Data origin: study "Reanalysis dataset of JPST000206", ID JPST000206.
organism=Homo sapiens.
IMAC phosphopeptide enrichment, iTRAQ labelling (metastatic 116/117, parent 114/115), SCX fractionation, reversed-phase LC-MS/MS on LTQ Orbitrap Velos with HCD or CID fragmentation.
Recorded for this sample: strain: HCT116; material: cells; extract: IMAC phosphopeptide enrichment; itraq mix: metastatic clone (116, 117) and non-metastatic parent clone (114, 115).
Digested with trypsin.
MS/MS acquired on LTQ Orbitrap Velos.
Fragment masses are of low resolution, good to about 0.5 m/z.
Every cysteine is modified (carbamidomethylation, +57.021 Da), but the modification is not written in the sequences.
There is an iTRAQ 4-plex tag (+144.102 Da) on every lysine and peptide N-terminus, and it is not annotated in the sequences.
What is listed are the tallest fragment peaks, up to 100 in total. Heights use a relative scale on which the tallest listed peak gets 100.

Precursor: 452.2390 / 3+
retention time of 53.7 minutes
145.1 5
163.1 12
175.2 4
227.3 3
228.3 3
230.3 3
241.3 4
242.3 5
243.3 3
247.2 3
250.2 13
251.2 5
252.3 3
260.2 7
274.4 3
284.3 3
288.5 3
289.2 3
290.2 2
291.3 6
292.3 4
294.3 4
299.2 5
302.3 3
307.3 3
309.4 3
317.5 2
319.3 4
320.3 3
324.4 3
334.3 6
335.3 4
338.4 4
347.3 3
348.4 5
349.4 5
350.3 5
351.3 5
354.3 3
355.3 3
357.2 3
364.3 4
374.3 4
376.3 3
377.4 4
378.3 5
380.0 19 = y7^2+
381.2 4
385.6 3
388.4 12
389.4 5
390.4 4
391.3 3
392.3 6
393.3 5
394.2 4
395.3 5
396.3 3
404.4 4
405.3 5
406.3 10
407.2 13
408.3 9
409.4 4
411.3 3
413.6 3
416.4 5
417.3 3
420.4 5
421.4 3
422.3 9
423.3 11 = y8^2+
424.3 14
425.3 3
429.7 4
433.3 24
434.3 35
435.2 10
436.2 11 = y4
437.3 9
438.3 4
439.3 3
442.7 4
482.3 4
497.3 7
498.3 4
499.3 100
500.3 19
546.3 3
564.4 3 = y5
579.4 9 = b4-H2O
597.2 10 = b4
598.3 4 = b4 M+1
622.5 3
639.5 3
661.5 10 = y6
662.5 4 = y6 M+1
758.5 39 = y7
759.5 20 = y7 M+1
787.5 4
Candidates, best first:
1) LN(deam)HSPPQSSSR: 55%
2) LNHSPPQSSSR as its M+1 isotope: 25%
Deamidation and a 13C precursor both add about 1 Da.
Observed mass: 1353.695 Da